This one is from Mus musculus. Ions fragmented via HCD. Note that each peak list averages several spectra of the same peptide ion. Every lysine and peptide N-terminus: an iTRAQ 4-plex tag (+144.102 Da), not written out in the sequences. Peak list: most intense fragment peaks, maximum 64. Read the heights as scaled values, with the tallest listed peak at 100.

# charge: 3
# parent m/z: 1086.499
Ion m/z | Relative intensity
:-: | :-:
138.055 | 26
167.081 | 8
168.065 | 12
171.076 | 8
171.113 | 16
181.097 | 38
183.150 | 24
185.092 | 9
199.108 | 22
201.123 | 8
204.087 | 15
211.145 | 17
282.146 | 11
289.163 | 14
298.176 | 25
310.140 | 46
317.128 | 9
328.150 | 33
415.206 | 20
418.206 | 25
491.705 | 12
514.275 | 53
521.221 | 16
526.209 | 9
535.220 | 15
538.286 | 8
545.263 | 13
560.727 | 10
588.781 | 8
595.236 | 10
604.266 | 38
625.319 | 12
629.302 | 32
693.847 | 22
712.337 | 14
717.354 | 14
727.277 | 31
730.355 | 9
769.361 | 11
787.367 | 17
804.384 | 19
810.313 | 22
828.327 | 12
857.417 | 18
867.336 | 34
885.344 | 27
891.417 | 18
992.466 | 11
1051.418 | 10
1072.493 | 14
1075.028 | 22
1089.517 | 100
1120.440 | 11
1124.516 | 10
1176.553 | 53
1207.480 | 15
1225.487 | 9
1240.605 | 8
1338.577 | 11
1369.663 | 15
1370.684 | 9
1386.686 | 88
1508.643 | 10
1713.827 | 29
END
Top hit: SNS(ph)VDTGPSSSLSTPTEPLSPTSSLGEERN 0.75 / S(ph)NSVDTGPSSSLSTPTEPLSPTSSLGEERN 0.25
From protein: Glycogen [starch] synthase, muscle (Gys1, Q9Z1E4)
Ions assigned under the best match:
- internal PS-H2O, 167.081
- internal LG, 171.113
- internal TP-H2O, 181.097
- internal PL-CO, 183.150
- internal PS, 185.092
- internal TP, 199.108
- internal SL, 201.123
- internal PL, 211.145
- y2, 289.163
- internal PLS, 298.176
- internal PTE-H2O, 310.140
- internal PTE, 328.150
- b3-H3PO4, 415.206
- y3, 418.206
- b4-H3PO4, 514.275
- internal PTEPL, 538.286
- y10++, 545.263
- y11++, 588.781
- y5, 604.266
- internal PTEPLS, 625.319
- b5-H3PO4, 629.302
- y13++, 693.847
- y6, 717.354
- b5, 727.277
- b6-H3PO4, 730.355
- b7-H3PO4, 787.367
- y7, 804.384
- b6-H2O, 810.313
- b6, 828.327
- y16++, 857.417
- b7-H2O, 867.336
- b7, 885.344
- y8, 891.417
- y9, 992.466
- b9-H2O, 1051.418
- y10-NH3, 1072.493
- y10, 1089.517
- y11, 1176.553
- b11-H2O, 1225.487
- b12-H2O, 1338.577
- y13-NH3, 1369.663
- y13-NH3 isotope, 1370.684
- y13, 1386.686
- y16, 1713.827